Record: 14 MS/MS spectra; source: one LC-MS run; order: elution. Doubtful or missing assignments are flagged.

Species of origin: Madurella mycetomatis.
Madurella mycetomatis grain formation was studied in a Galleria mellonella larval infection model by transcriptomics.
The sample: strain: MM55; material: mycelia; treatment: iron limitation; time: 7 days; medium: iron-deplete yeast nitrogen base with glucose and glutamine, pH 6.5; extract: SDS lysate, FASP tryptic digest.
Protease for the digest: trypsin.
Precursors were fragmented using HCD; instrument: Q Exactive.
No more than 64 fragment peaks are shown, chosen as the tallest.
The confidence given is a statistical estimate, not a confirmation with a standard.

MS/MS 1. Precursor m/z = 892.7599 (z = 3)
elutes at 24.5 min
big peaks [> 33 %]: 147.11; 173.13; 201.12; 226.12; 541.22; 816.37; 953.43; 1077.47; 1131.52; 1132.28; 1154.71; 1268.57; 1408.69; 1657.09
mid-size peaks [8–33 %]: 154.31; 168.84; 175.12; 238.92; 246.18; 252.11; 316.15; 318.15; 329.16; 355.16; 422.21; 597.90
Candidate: SIDPTHNHASAHPQEADSTVSFTVK
Match probability: 90%
Modifications: none
Precursor mass error: +0.1 ppm
Matched intensity: 50%
From protein: Ribosome-associated complex subunit SSZ1 (MMYC01_204922, A0A175W4I8)
Labelled peaks:
y1+: 147.11
a2+: 173.13
b2+: 201.12
internal PQ: 226.12
y2+: 246.18
b3+: 316.15
internal PQEAD: 541.22
b11+: 1131.52
b12+: 1268.57
y13+: 1408.69

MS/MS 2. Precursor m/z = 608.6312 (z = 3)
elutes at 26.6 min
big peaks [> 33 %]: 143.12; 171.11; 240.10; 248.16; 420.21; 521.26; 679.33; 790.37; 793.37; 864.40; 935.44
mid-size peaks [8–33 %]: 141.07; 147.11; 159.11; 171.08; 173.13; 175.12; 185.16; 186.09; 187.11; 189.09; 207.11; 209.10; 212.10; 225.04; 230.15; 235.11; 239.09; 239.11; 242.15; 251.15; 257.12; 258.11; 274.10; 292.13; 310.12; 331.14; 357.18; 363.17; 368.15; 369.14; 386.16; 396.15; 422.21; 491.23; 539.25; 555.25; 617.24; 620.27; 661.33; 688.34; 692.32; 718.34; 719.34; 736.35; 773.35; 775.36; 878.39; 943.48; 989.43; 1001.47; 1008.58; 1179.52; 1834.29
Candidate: GIAYQQEVAAGGASTGDTK
Match probability: 99%
Modifications: none
Precursor mass error: +1.1 ppm
Matched intensity: 69%
From protein: 1,3-beta-glucanosyltransferase (MMYC01_206132, A0A175W1J3)
Labelled peaks:
a2+: 143.12
y1+: 147.11
internal ST-H2O: 171.08
b2+: 171.11
internal AGG: 186.09
internal ST: 189.09
internal AY-CO: 207.11
y2-H2O+: 230.15
internal AY: 235.11
internal QE-H2O: 240.10
b3+: 242.15
y2+: 248.16
internal QQ: 257.12
internal QE: 258.11
internal TGD: 274.10
internal YQ: 292.13
internal QEV: 357.18
internal QQE-H2O: 368.15
internal QQE: 386.16
y4+: 420.21
y5+: 521.26
b6+: 661.33
y7+: 679.33
y8-H2O+: 718.34
y8+: 736.35
b7-NH3+: 773.35
y9-H2O+: 775.36
b7+: 790.37
y9+: 793.37
y10+: 864.40
y11+: 935.44

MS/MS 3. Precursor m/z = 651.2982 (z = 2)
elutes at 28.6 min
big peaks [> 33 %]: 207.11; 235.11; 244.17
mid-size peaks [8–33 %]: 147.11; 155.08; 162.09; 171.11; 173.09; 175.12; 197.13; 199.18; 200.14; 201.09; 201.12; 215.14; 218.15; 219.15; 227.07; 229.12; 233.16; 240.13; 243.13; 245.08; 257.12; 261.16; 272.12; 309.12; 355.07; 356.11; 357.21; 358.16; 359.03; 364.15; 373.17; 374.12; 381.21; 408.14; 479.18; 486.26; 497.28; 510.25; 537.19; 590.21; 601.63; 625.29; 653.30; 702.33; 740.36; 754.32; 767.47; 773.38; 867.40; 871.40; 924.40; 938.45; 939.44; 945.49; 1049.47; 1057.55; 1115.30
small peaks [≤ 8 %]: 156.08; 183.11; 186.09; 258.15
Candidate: YAEAIEDEYAK
Match probability: 99%
Modifications: none
Precursor mass error: -0.4 ppm
Matched intensity: 41%
From protein: MKL/myocardin-like protein 2 (MMYC01_208417, A0A175VSX1)
Labelled peaks:
y1+: 147.11
y2-H2O+: 200.14
y2-NH3+: 201.12
a2+: 207.11
y2+: 218.15
b2+: 235.11
internal AEA: 272.12
internal EDE-H2O: 356.11
internal IED: 358.16
b3+: 364.15
internal EDE: 374.12
y3+: 381.21
y4+: 510.25
internal EDEY: 537.19
y5+: 625.29
y6+: 754.32
y7+: 867.40
y8+: 938.45
y9-H2O+: 1049.47

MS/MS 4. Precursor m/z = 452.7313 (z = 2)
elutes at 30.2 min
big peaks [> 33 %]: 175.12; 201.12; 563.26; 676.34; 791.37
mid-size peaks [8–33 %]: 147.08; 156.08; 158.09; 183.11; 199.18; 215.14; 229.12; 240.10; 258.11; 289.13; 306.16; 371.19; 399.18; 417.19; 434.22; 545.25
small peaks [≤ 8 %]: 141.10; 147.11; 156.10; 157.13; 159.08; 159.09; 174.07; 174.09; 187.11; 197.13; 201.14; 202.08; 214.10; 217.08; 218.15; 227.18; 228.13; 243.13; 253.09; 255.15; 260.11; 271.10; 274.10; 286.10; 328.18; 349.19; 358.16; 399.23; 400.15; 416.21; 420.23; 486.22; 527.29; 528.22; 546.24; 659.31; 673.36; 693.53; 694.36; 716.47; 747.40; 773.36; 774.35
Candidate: IDIEQMR
Match probability: 99%
Modifications: none
Precursor mass error: -0.4 ppm
Matched intensity: 68%
From protein: Fatty acid synthase subunit beta (MMYC01_208574, A0A175W241)
Labelled peaks:
y1-NH3+: 158.09
y1+: 175.12
a2+: 201.12
internal IE-CO: 215.14
b2+: 229.12
internal EQ-H2O: 240.10
internal IE: 243.13
internal EQ: 258.11
internal QM: 260.11
y2-NH3+: 289.13
y2+: 306.16
internal DIE: 358.16
internal IEQ: 371.19
y3-H2O+: 416.21
y3-NH3+: 417.19
y3+: 434.22
internal DIEQ: 486.22
y4-H2O+: 545.25
y4-NH3+: 546.24
y4+: 563.26
y5-NH3+: 659.31
y5+: 676.34
y6-H2O+: 773.36
y6+: 791.37

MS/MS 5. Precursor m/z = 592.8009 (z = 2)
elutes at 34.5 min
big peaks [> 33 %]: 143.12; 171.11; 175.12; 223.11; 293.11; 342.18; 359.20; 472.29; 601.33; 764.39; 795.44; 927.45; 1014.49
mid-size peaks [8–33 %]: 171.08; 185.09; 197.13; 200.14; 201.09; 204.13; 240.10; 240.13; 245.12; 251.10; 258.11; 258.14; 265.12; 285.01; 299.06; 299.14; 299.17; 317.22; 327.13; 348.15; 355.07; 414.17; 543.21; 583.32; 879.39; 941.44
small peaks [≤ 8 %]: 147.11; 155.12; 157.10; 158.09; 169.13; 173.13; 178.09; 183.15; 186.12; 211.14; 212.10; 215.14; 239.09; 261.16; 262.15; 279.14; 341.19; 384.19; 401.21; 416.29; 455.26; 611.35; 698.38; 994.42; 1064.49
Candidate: AVSYYEIPSR
Match probability: 99%
Modifications: none
Precursor mass error: -0.1 ppm
Matched intensity: 74%
From protein: Alpha-aminoadipate reductase (MMYC01_203516, A0A175W7A4)
Labelled peaks:
a2+: 143.12
internal PS-CO: 157.10
y1-NH3+: 158.09
b2+: 171.11
y1+: 175.12
internal IP-CO: 183.15
internal PS: 185.09
internal IP: 211.14
internal SY-CO: 223.11
b3-H2O+: 240.13
y2-NH3+: 245.12
internal SY: 251.10
b3+: 258.14
y2+: 262.15
internal YE-CO: 265.12
internal YE: 293.11
internal YY-CO: 299.14
internal YY: 327.13
y3-H2O+: 341.19
y3-NH3+: 342.18
y3+: 359.20
internal SYY: 414.17
y4-NH3+: 455.26
y4+: 472.29
internal SYYE: 543.21
y5-H2O+: 583.32
y5+: 601.33
y6+: 764.39
y7+: 927.45
y8+: 1014.49

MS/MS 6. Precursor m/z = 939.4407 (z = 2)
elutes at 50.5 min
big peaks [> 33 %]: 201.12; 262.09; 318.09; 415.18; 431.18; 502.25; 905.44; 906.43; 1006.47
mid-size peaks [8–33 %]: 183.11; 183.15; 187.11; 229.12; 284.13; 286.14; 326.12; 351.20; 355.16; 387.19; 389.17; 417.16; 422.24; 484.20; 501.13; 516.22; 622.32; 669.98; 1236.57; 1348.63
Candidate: ISDDVLNDTPGEAEAGFK
Match probability: 90%
Modifications: none
Precursor mass error: -1.2 ppm
Matched intensity: 52%
From protein: aldehyde dehydrogenase (NAD(+)) (MMYC01_210280, A0A175VNT3)
Labelled peaks:
b2-H2O+: 183.11
b2+: 201.12
internal SDD: 318.09
y3+: 351.20
internal PGEA: 355.16
internal SDDV: 417.16
y4+: 422.24
b4+: 431.18
internal PGEAE: 484.20
y6+: 622.32
y9+: 905.44
y10+: 1006.47
y13+: 1348.63

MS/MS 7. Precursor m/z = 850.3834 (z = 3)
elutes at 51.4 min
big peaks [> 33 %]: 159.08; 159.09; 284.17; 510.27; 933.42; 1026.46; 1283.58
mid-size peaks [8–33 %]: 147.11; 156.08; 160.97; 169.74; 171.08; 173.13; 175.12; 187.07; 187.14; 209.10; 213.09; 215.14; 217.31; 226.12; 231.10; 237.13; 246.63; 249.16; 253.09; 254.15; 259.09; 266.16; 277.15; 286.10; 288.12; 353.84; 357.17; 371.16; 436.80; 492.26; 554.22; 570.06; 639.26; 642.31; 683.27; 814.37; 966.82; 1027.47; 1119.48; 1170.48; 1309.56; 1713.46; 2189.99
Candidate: TGETVETAHDELFWYEMPEHK
Match probability: 90%
Modifications: none
Precursor mass error: +2.6 ppm
Matched intensity: 37%
From protein: 15-hydroxyprostaglandin dehydrogenase [NAD(+)] (MMYC01_210537, A0A175VNN1)
Labelled peaks:
y1+: 147.11
b2+: 159.08
imm W: 159.09
y4-H2O++: 246.63
y2-H2O+: 266.16
y2+: 284.17
b3+: 288.12
b4-H2O+: 371.16
y4-H2O+: 492.26
y4+: 510.27
y7+: 933.42
y8+: 1119.48
b12+: 1283.58

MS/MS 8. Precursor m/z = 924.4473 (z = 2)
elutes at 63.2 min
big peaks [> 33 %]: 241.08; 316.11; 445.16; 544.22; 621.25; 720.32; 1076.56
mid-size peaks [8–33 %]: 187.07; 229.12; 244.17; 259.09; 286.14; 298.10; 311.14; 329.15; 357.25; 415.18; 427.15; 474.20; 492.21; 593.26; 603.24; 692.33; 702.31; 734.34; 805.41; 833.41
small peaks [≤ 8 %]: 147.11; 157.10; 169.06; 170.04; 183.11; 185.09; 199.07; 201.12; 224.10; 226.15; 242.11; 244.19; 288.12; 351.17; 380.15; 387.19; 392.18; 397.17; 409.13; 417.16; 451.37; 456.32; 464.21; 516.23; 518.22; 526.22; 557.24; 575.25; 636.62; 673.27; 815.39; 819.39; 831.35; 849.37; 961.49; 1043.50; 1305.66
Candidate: [Acetyl]-SEGEVEVPSGSYEVLPK
Match probability: 99%
Modifications: acetylation on the N-terminus
Precursor mass error: -1.9 ppm
Matched intensity: 71%
From protein: Small ribosomal subunit protein uS7 domain-containing protein (MMYC01_202286, A0A175W8X0)
Labelled peaks:
y1+: 147.11
internal PS-CO: 157.10
internal EG-H2O: 169.06
internal PS: 185.09
internal EG: 187.07
internal EV-CO: 201.12
internal PSG-H2O: 224.10
y2-H2O+: 226.15
internal EV: 229.12
b2-H2O+: 241.08
internal PSG: 242.11
y2+: 244.17
b2+: 259.09
internal GEV: 286.14
a3+: 288.12
b3-H2O+: 298.10
b3+: 316.11
internal PSGS: 329.15
y3+: 357.25
internal SYE: 380.15
internal YEV: 392.18
internal EGEV: 415.18
a4+: 417.16
b4-H2O+: 427.15
b4+: 445.16
y4+: 456.32
internal PSGSY: 492.21
a5+: 516.23
b5-H2O+: 526.22
b5+: 544.22
internal PSGSYE: 621.25
b6+: 673.27
y9-H2O+: 961.49
y10+: 1076.56

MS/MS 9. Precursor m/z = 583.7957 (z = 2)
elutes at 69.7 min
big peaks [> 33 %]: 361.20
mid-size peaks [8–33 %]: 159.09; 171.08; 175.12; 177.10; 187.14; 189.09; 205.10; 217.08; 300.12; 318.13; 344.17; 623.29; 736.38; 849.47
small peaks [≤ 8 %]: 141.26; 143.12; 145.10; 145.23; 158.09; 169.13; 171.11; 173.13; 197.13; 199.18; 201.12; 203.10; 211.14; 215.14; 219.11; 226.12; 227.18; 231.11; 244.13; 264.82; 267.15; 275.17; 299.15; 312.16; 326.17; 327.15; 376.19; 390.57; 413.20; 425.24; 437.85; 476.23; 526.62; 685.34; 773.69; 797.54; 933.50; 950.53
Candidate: TDTLLFDWR
Match probability: 99%
Modifications: none
Precursor mass error: +0.1 ppm
Matched intensity: 68%
From protein: Uncharacterized protein (MMYC01_208236, A0A175VV10)
Labelled peaks:
y1-NH3+: 158.09
imm W: 159.09
y1+: 175.12
internal TL-CO: 187.14
a2+: 189.09
internal TL-H2O: 197.13
internal LL-CO: 199.18
internal TL: 215.14
b2+: 217.08
internal LL: 227.18
b3-H2O+: 300.12
y4++: 312.16
b3+: 318.13
y2-NH3+: 344.17
y2+: 361.20
internal LFD: 376.19
b4-H2O+: 413.20
y6++: 425.24
y3+: 476.23
y4+: 623.29
y5+: 736.38
y6+: 849.47
y7-NH3+: 933.50
y7+: 950.53

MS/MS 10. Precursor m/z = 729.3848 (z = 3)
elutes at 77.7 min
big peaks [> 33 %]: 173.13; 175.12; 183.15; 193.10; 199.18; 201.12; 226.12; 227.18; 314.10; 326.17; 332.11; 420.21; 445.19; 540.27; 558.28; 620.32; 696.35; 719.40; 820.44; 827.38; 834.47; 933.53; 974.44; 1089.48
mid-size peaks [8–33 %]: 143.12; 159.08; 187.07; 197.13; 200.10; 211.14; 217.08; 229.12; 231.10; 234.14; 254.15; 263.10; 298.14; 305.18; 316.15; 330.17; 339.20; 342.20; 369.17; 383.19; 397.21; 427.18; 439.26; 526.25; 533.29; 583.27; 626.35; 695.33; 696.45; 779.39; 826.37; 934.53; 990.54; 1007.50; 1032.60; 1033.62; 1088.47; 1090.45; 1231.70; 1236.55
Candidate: LIDSEIPLDAEGLTVSIDASK
Match probability: 99%
Modifications: none
Precursor mass error: -1.8 ppm
Matched intensity: 52%
From protein: Fatty acid synthase subunit beta (MMYC01_208574, A0A175W241)
Labelled peaks:
a2+: 199.18
b2+: 227.18
y2+: 234.14
internal IDS-H2O: 298.14
y3+: 305.18
internal DSE-H2O: 314.10
internal IDS: 316.15
internal PLD: 326.17
internal SEI: 330.17
internal DSE: 332.11
b3+: 342.20
internal PLDA: 397.21
y4+: 420.21
internal IPLD: 439.26
internal IDSE: 445.19
internal PLDAE: 526.25
y5+: 533.29
b5-H2O+: 540.27
b5+: 558.28
internal PLDAEG: 583.27
y6+: 620.32
y7+: 719.40
y8+: 820.44
y9+: 933.53
y10+: 990.54

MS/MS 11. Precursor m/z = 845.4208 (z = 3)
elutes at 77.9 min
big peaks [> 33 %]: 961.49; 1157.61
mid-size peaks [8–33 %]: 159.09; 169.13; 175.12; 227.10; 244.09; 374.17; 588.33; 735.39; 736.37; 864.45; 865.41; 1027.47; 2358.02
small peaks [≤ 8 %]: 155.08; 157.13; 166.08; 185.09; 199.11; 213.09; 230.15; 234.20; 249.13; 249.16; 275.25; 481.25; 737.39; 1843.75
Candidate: ETETKFEGVDQIPVPEFWGGLR
Match probability: 90%
Modifications: none
Precursor mass error: -3.3 ppm
Matched intensity: 75%
From protein: pyridoxal 5'-phosphate synthase (MMYC01_204826, A0A175W6P2)
Labelled peaks:
imm W: 159.09
y1+: 175.12
internal PE-CO: 199.11
b2-H2O+: 213.09
internal PE: 227.10
internal TK: 230.15
internal DQ: 244.09
internal PEF: 374.17
y8++: 481.25
y5+: 588.33
y6+: 735.39
y7+: 864.45
b7+: 865.41
y8+: 961.49
y10+: 1157.61

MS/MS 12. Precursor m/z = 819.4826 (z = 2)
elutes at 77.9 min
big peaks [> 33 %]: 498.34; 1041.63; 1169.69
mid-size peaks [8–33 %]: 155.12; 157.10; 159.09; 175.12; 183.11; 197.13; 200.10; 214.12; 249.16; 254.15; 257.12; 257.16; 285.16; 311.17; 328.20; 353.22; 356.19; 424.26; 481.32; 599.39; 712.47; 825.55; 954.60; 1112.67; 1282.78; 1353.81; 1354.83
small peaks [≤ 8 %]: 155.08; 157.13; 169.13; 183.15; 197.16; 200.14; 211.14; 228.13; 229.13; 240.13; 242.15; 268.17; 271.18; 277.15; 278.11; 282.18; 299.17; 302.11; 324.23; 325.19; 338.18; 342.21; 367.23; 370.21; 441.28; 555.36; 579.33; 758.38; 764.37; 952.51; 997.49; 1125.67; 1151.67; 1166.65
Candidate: GVGAALGASELLTPILR
Match probability: 99%
Modifications: none
Precursor mass error: -0.3 ppm
Matched intensity: 66%
From protein: Dolichyl-diphosphooligosaccharide--protein glycosyltransferase subunit WBP1 (MMYC01_210262, A0A175VR52)
Labelled peaks:
b2+: 157.10
y1+: 175.12
internal PI-CO: 183.15
internal GAA: 200.10
internal PI: 211.14
b3+: 214.12
internal VGA: 228.13
internal ALG: 242.15
a4+: 257.16
y2-NH3+: 271.18
b4+: 285.16
internal VGAA: 299.17
internal PIL: 324.23
a5+: 328.20
b5-H2O+: 338.18
b5+: 356.19
y4-NH3+: 481.32
y4+: 498.34
b8-H2O+: 579.33
y5+: 599.39
y6+: 712.47
y7+: 825.55
y8+: 954.60
y9+: 1041.63
y10+: 1112.67
y11-H2O+: 1151.67
y11+: 1169.69
y12+: 1282.78
y13+: 1353.81

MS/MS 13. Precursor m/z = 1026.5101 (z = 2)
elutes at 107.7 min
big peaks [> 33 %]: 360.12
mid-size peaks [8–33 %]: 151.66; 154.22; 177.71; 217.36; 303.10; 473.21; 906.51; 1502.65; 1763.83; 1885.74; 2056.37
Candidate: [Acetyl]-MEGLLFNANNGYLEGIVR
Match probability: 60%
Could also be: none of these (confidence 40%)
Labelled peaks:
b2+: 303.10
b3+: 360.12
b4+: 473.21
y8+: 906.51

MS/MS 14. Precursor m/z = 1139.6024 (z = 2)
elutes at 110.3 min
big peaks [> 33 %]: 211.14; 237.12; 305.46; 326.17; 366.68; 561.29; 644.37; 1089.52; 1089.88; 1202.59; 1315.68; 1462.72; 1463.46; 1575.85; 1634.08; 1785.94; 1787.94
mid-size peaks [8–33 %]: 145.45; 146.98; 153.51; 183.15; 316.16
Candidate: YTLDPILFLLENSDIEVQR
Match probability: 90%
Modifications: none
Precursor mass error: +0.4 ppm
Matched intensity: 50%
From protein: Vacuolar protein 8 (MMYC01_200683, A0A175WDJ1)
Labelled peaks:
internal PI-CO: 183.15
internal PI: 211.14
a2+: 237.12
y5+: 644.37
y9+: 1089.52
y10+: 1202.59
y11+: 1315.68
y13+: 1575.85
y15+: 1785.94